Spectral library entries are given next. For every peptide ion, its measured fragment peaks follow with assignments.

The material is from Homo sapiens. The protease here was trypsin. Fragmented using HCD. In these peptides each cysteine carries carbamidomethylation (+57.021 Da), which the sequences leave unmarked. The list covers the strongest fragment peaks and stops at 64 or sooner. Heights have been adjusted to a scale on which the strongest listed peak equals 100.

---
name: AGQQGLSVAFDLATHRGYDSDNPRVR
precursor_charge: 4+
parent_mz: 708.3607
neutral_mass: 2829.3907
moz: [101.072, 110.072, 120.082, 129.067, 129.103, 130.087, 133.087, 143.119, 146.093, 147.114, 159.114, 171.114, 173.129, 175.121, 185.166, 186.089, 187.109, 187.145, 197.129, 201.125, 215.140, 240.100, 243.136, 244.167, 257.126, 258.149, 274.153, 285.156, 297.121, 299.172, 314.148, 321.198, 385.186, 422.228, 463.236, 586.303, 640.077, 640.329, 641.391, 667.585, 667.835, 671.841, 672.091, 673.667, 691.370, 691.679, 697.348, 730.370, 753.710, 759.377, 763.871, 797.078, 810.416, 816.085, 816.418, 822.406, 852.762, 853.096, 858.770, 878.949, 936.467, 1010.002, 1037.014, 1045.523]
ab: [47, 10, 18, 30, 24, 12, 9, 15, 14, 27, 16, 13, 11, 12, 12, 26, 13, 8, 9, 12, 9, 13, 9, 9, 36, 12, 15, 8, 14, 10, 12, 54, 12, 46, 11, 29, 14, 8, 9, 9, 10, 16, 23, 20, 9, 8, 54, 35, 12, 87, 10, 21, 12, 61, 100, 10, 8, 25, 15, 12, 8, 11, 11, 22]
ann: ["a(2)", "Imm-H", "Imm-F", "b(2)", null, null, null, "int. GL-28", null, null, "int. SV-28", "int. GL", "int. LS-28", "y(1)", null, "int. GQ", "int. SV", null, null, "int. LS", null, "b(3)-17", null, null, "b(3)", null, null, null, null, "int. QGL", "int. GQQ", "y(5)(2+)", "b(4)", "y(7)(2+)", null, "y(15)(3+)", null, null, "y(5)", null, "y(11)(2+)", null, null, "y(17)(3+)", null, null, "y(18)(3+)", "y(19)(3+)", null, "y(20)(3+)", null, "y(21)(3+)", null, "y(22)(3+)", "y(22)(3+) 13C", "y(14)(2+)", null, null, "y(23)(3+)", "y(15)(2+)", "y(16)(2+)", "y(17)(2+)", "y(18)-17(2+)", "y(18)(2+)"]
Chance of being right: 0.99

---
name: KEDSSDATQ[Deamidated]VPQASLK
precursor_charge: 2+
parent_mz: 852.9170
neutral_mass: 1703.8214
moz: [129.102, 136.073, 147.112, 187.930, 204.487, 226.117, 240.133, 257.040, 260.196, 266.439, 297.155, 347.229, 366.178, 373.170, 417.027, 418.265, 513.317, 643.376, 644.477, 662.255, 663.273, 733.303, 742.448, 843.905, 871.483, 963.384, 972.534, 973.553, 1043.561, 1062.462, 1158.596, 1159.583, 1245.635, 1332.665, 1424.878, 1448.694, 1577.738]
ab: [18, 2, 5, 3, 3, 3, 13, 3, 5, 3, 7, 13, 4, 4, 3, 7, 4, 100, 4, 25, 5, 4, 8, 16, 8, 6, 14, 5, 25, 47, 5, 6, 5, 7, 5, 5, 7]
ann: ["y(1)-18", null, "y(1)", null, null, "int. PQ", "b(2)-18", null, "y(2)", null, "int. PQA", "y(3)", null, "b(3)", null, "y(4)", null, "y(6)", null, "b(6)", null, "b(7)", "y(7)", "prec-18(2+)", "y(8)", "b(9)", "y(9)", null, "y(10)", "b(10)", "y(11)", null, "y(12)", "y(13)", null, null, null]
Chance of being right: 0.99

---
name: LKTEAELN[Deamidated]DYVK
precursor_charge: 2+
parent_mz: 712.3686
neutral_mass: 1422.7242
moz: [101.071, 102.055, 110.071, 120.081, 129.066, 129.102, 130.086, 136.075, 147.112, 159.112, 169.096, 172.071, 173.129, 175.119, 183.112, 186.087, 187.107, 187.144, 197.164, 200.102, 201.122, 204.134, 215.139, 231.096, 242.186, 246.180, 248.160, 249.160, 257.159, 258.144, 281.197, 288.202, 311.172, 343.232, 387.189, 394.121, 409.244, 422.195, 429.248, 501.314, 524.270, 542.324, 543.315, 572.352, 576.268, 639.296, 641.396, 647.317, 655.826, 685.430, 703.370, 703.868, 707.311, 752.384, 753.377, 856.494, 881.414, 882.429, 952.460, 1081.506, 1082.486, 1164.526, 1182.551, 1184.533]
ab: [4, 1, 11, 5, 1, 100, 8, 15, 15, 5, 1, 6, 2, 5, 1, 2, 3, 2, 2, 2, 3, 1, 3, 2, 17, 3, 2, 1, 1, 2, 1, 2, 1, 5, 1, 1, 8, 1, 1, 6, 11, 2, 1, 8, 1, 14, 5, 2, 6, 3, 2, 3, 4, 6, 1, 1, 5, 1, 9, 7, 3, 2, 29, 2]
ann: [null, "Imm-E", null, null, null, "y(1)-18", "y(1)-17", "Imm-Y", "y(1)", null, null, null, null, null, null, null, null, null, null, null, null, null, null, "int. TE", "b(2)", "y(2)", null, null, null, null, null, null, null, "b(3)", null, "int. N[Deamidated]DY", "y(3)", null, null, null, "y(4)", null, "b(5)", null, null, "y(5)", null, "y(11)-17(2+)", "y(11)(2+)", null, "prec-18(2+)", null, null, "y(6)", null, null, "y(7)", null, "y(8)", "y(9)", null, "y(10)-18", "y(10)", null]
Chance of being right: 0.99

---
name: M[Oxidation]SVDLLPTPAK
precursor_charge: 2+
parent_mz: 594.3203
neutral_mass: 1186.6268
moz: [110.072, 120.081, 129.102, 130.086, 136.076, 141.103, 143.082, 147.113, 167.055, 169.097, 171.077, 171.113, 175.120, 178.053, 179.049, 183.149, 185.165, 187.108, 199.108, 201.124, 207.080, 210.026, 211.145, 212.104, 215.140, 218.150, 223.156, 228.134, 229.118, 235.075, 239.095, 251.151, 252.133, 270.144, 284.122, 285.010, 297.191, 299.062, 315.203, 316.133, 334.144, 342.203, 344.977, 355.070, 363.182, 367.198, 397.208, 416.253, 426.236, 449.169, 495.294, 513.304, 575.309, 603.320, 626.388, 628.303, 739.478, 854.498, 895.427, 934.506, 953.568, 1047.592, 1048.596, 1050.582]
ab: [36, 23, 85, 19, 15, 14, 15, 30, 9, 10, 14, 11, 17, 20, 6, 10, 10, 6, 12, 10, 20, 12, 8, 6, 5, 12, 17, 6, 10, 31, 17, 13, 9, 11, 6, 44, 8, 19, 100, 6, 20, 6, 6, 45, 6, 6, 8, 9, 17, 8, 26, 60, 6, 7, 18, 8, 10, 27, 6, 12, 7, 6, 7, 6]
ann: [null, null, "y(1)-18", "y(1)-17", null, null, null, "y(1)", null, null, "b(2)-64", null, null, null, null, null, null, null, null, "y(2)-17", "a(2)", null, null, null, null, "y(2)", null, null, null, "b(2)", null, null, null, "b(3)-64", null, null, "y(3)-18", null, "y(3)", "b(3)-18", "b(3)", "int. DLL", null, null, null, "int. PTPA", null, "y(4)", null, "b(4)", "y(5)-18", "y(5)", null, null, "y(6)", null, "y(7)", "y(8)", null, null, "y(9)", null, null, null]
Chance of being right: 0.99

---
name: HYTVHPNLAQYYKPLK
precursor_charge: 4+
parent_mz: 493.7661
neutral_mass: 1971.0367
moz: [101.071, 102.055, 110.071, 120.081, 129.102, 130.065, 130.086, 133.043, 136.075, 143.117, 147.112, 173.128, 175.119, 180.101, 183.112, 183.149, 185.164, 199.180, 200.139, 201.124, 211.143, 212.103, 213.160, 229.117, 251.149, 273.134, 288.203, 301.128, 324.191, 325.187, 357.249, 375.696, 379.207, 380.209, 389.249, 395.227, 402.176, 413.242, 425.203, 428.266, 445.585, 461.253, 467.746, 481.744, 483.232, 485.341, 501.246, 517.263, 518.288, 524.280, 525.775, 528.914, 581.291, 611.307, 630.351, 638.299, 648.402, 651.304, 662.821, 694.306, 720.412, 811.458, 825.410, 1438.869]
ab: [25, 13, 92, 56, 80, 5, 28, 4, 100, 6, 39, 5, 29, 5, 21, 14, 6, 18, 4, 25, 6, 18, 4, 5, 11, 6, 4, 15, 12, 5, 31, 5, 6, 16, 4, 4, 4, 5, 23, 4, 14, 4, 6, 21, 11, 6, 15, 21, 13, 5, 13, 4, 15, 4, 4, 14, 12, 4, 5, 4, 5, 11, 4, 4]
ann: ["Imm-Q", null, "Imm-H", null, "y(1)-18", null, "y(1)-17", null, "Imm-Y", null, "y(1)", "int. TV-28", null, null, "int. TV-18", "int. PL-28", null, null, null, "int. TV", "int. PL", "int. PN", null, null, null, "a(2)", null, "b(2)", null, "int. PNL", "y(3)", null, null, null, null, null, "b(3)", null, "b(7)(2+)", null, "y(11)(3+)", null, null, "b(8)(2+)", "b(4)-18", "y(4)", "b(4)", "b(9)(2+)", null, "int. PNLAQ", null, null, "b(10)(2+)", null, null, "b(5)", "y(5)", null, "b(11)(2+)", null, null, "y(6)", null, null]
Chance of being right: 0.99